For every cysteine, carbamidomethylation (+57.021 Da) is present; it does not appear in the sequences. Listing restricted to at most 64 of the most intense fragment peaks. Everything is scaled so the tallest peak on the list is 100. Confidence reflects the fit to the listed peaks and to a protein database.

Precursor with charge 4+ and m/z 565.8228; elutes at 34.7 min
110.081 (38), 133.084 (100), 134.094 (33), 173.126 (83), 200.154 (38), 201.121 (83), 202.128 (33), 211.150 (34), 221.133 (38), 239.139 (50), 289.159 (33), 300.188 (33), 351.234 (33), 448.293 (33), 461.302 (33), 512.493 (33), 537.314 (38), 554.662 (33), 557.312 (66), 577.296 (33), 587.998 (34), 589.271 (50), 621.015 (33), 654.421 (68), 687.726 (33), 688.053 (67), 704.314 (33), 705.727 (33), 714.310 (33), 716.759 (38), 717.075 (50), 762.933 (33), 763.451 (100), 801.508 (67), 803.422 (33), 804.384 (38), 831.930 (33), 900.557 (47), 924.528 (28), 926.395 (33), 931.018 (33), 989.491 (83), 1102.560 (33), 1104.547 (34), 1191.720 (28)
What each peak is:
289.159 y2+
704.314 y5+
989.491 y8+
1102.560 y9+
762.933 y13++
201.121 b2+
173.126 a2+
Best hit: ISTVVVHPLVLLSVVDHYNR (0.90)
PTMs: none | Elemental formula: C104H170N28O28 | Error: -5.2 ppm | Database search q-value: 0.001 | Protein match: Mov34/MPN/PAD-1 family protein (X801_03280, A0A1S8X2A0) | Position in protein: 20-39 | Stretches of unproven order: I1-S2, T3-H7, P8-L11, S13-V15, D16-Y18, N19-R20

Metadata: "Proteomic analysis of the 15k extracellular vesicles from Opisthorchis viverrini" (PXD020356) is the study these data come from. The sample was taken from Opisthorchis viverrini. Conditions of this sample: material: extracellular vesicles pelleting at 15,000 g (microvesicles); extract: EV cargo (luminal) proteins. The sample was digested using trypsin. Run on TripleTOF 6600.